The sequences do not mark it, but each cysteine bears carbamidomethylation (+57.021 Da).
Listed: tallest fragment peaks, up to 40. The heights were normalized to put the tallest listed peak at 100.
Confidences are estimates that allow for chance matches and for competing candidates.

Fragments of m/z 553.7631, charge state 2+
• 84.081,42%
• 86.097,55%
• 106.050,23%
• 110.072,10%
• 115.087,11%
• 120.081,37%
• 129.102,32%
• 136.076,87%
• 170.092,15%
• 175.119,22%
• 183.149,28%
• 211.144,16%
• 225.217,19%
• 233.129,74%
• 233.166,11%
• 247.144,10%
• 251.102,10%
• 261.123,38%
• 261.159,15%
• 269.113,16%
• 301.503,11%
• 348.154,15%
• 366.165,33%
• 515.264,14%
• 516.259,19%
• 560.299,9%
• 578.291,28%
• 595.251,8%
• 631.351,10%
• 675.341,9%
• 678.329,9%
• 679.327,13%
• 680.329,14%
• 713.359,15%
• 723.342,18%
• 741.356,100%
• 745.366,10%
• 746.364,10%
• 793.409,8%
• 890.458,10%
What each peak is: y1 +S = 106.050, y2 +Y = 269.113, y3 +P = 366.165, b6 = 578.291, b7 +Y = 741.356, y2-H2O = 251.102, y3-H2O = 348.154, b7-H2O = 723.342, a7 = 713.359, imm K-NH3 = 84.081, imm F = 120.081, imm Y = 136.076
Peptide: KTGSGFYPYS
How sure: very likely
Chemical formula: C52H71N11O16; Calculated monoisotopic mass: 1105.5080 Da; Precursor error: +3.3 ppm; Share of listed intensity explained: 45%; Bonds covered: 4 of 9; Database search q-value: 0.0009; Stretches of unproven order: K1-F6

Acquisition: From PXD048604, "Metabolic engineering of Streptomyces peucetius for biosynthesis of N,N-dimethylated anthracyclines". The sample was obtained from Streptomyces peucetius subsp. caesius. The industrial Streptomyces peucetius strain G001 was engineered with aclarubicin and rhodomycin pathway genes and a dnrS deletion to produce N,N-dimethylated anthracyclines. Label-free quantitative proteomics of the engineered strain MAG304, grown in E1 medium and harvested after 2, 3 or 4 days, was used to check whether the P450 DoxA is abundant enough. Protease used: trypsin. MS instrument: Q Exactive HF | fragmentation: HCD.